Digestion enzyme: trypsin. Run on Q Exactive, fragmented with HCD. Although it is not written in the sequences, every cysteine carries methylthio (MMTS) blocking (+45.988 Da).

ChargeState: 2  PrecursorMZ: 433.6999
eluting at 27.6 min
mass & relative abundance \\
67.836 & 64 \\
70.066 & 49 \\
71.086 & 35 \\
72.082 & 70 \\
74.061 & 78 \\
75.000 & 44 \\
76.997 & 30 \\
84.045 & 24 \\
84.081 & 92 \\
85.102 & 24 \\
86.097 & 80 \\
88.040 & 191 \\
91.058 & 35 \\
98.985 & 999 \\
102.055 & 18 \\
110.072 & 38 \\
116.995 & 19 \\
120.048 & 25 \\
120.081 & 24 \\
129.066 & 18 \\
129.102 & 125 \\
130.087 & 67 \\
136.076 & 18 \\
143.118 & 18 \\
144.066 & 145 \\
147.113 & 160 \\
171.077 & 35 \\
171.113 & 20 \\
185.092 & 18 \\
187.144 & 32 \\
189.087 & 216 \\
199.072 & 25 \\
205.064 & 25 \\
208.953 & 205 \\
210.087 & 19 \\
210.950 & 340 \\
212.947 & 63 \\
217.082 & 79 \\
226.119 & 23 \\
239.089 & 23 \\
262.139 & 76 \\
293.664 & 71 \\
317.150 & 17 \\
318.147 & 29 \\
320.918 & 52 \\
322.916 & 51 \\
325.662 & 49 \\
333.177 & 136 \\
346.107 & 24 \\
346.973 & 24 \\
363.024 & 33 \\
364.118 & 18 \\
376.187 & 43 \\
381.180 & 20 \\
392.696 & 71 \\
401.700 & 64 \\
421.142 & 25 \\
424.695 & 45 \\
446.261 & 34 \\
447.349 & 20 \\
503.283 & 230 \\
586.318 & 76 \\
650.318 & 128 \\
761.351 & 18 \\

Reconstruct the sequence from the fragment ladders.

At charge 2+, a precursor m/z of 433.6999 gives a neutral mass of 865.385 Da.

y ladder from the C-terminus, baseline water + proton = 19.018:
y1 147.113: +128.095 = K
y2 262.139: +115.026 = D
y3 333.177: +71.038 = A
y4 446.261: +113.084 = L/I
y5 503.283: +57.022 = G
y6 650.318: +147.035 = M(+15.99)
Step from the last y ion to MH+: 216.07 = a gap (could be D + T, or E + S, in either order)

b ladder (N-terminus first), start = proton (1.007):
b2 217.082: +216.075 = a gap (could be D + T, or E + S, in either order)
b3 364.118: +147.036 = M(+15.99)
b4 421.142: +57.024 = G

Putting the steps together: [216.075]M[+15.9949]GLADK. This is not a full sequence. Each L may be isoleucine.

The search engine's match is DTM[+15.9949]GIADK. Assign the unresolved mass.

Gap 216.075 -> DT (216.075)
Total: 865.385 Da calculated, 865.385 Da from the precursor.

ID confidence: 99%
Annotated peaks: y1 at 147.113, y2 at 262.139, y3 at 333.177, y4 at 446.261, y5 at 503.283, y6 at 650.318, y6²⁺ at 325.662, y7²⁺ at 376.187, b2 at 217.082, b3 at 364.118, b4 at 421.142, y1-H2O at 129.102, y1-NH3 at 130.087, y6-CH4SO at 586.318, y6-CH4SO²⁺ at 293.664, y6-NH3²⁺ at 317.150, b2-H2O at 199.072, b3-H2O at 346.107, a1 at 88.040, a2 at 189.087, precursor-CH4SO²⁺ at 401.700, precursor-H2O²⁺ at 424.695, internal M[+15.9949]GI at 318.147, immonium T at 74.061, immonium K-NH3 at 84.081, immonium L/I at 86.097